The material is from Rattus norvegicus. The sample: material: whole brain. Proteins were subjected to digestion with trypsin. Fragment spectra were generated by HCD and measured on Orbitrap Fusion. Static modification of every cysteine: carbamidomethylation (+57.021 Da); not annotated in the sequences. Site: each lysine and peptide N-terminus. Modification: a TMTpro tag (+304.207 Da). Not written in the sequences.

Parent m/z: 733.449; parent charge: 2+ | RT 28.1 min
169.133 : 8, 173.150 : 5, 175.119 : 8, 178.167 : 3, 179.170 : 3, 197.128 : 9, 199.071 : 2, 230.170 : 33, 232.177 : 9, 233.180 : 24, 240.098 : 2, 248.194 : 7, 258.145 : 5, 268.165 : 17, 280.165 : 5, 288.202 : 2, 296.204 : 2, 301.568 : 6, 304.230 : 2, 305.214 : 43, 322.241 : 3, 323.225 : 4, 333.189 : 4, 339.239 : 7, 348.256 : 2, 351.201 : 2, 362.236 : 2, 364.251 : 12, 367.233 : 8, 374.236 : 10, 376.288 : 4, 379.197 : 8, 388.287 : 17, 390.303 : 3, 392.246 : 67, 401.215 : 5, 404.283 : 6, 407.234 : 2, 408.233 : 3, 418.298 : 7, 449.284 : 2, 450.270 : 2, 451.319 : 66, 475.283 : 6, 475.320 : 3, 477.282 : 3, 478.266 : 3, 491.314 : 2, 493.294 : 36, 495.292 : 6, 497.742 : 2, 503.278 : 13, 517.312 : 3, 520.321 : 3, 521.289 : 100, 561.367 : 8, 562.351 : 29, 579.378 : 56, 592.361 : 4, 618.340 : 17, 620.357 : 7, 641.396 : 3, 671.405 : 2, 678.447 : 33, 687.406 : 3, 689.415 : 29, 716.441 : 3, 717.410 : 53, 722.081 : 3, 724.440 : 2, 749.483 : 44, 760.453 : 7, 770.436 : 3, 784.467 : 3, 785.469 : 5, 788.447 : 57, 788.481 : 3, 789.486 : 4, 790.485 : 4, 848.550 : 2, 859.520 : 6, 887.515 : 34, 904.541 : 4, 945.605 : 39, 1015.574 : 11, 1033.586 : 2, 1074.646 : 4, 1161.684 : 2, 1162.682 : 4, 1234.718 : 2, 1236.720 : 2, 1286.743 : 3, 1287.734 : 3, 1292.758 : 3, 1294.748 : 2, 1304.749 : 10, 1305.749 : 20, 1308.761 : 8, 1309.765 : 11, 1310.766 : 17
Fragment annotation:
mz,ion
169.13,internal PV-CO
197.13,internal PV
268.17,internal PVA
305.21,tag ion
364.25,a(1)
367.23,internal PVAV
392.25,b(1)
451.32,y(1)
493.29,a(2)
495.29,internal PVAVQ
503.28,b(2)-H2O
521.29,b(2)
561.37,y(2)-H2O
562.35,y(2)-NH3
579.38,y(2)
618.34,b(3)
678.45,y(3)
689.42,a(4)
717.41,b(4)
724.44,prec-H2O++
749.48,y(4)
760.45,a(5)
770.44,b(5)-H2O
788.45,b(5)
848.55,y(5)
859.52,a(6)
887.52,b(6)
945.61,y(6)
1015.57,b(7)
1074.65,y(7)
ID: SEPVAVQK
Probability: 99%
Could also be: n/a
Elemental formula: C53[13C]14H114N12[15N]4O19
Monoisotopic mass: 1464.8797 Da
Backbone bonds with an ion: 7 of 7
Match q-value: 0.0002
Precursor neutral mass: 1464.883 Da
Stretches of unproven order: none